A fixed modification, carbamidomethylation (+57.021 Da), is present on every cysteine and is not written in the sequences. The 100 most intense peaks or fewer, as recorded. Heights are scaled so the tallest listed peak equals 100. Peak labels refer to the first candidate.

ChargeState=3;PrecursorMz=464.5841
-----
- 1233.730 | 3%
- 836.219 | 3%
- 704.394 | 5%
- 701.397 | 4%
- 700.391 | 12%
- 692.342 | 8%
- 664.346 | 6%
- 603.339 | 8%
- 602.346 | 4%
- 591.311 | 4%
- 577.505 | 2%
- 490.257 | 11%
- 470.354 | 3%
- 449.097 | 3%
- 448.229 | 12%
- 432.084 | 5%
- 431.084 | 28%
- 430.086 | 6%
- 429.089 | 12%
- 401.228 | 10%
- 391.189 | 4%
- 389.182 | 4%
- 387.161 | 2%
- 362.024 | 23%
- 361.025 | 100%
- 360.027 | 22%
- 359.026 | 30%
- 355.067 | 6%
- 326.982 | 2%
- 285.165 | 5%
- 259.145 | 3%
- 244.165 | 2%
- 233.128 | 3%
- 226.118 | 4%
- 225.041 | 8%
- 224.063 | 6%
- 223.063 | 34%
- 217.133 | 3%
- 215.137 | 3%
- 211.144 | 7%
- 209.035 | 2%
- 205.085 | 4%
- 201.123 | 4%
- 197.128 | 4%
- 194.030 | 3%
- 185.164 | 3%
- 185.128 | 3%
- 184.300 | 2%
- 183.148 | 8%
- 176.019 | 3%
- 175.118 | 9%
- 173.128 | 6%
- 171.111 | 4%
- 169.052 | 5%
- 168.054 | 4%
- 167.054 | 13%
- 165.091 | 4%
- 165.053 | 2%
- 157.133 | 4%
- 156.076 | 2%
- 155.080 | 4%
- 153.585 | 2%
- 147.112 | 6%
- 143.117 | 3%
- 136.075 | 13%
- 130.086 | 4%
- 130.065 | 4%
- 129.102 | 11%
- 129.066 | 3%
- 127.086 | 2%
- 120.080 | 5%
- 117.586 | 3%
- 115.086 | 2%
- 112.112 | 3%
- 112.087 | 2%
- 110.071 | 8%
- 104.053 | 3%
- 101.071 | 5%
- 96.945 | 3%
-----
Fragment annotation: 175.118 [y(1)], 391.189 [y(3)], 490.257 [y(4)], 603.339 [y(5)], 700.391 [y(6)], 285.165 [b(2)], 448.229 [b(3)], 692.342 [b(5)], 101.071 [a(1)], 664.346 [a(5)], 112.087 [immonium R-NH3], 120.080 [immonium F], 136.075 [immonium Y], 701.397 [y(6) isotope]
Call: QRYPFPLVSER
Confidence: firm
Runners-up: none close
Modifications: none; Monoisotopic mass: 1390.7357 Da; Share of listed intensity explained: 18%; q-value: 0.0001; Protein match: gamma-glutamyl-gamma-aminobutyrate hydrolase (NITMOv2_0185, A0A0K2G6R9); Residues: 83-93; Observed mass: 1390.730 Da

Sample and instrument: Sample organism: Nitrospira moscoviensis. The sample: run type: fraction series; strain: M-1; genome: NZ_CP011801.1; material: cells; medium: NOB mineral salts medium with nitrite; setting: membrane bioreactor, steady state; extract: soluble protein fraction, high pH reversed-phase fractionated; fraction: high pH fraction 4. Protease used: trypsin. Instrument for these spectra: Q Exactive.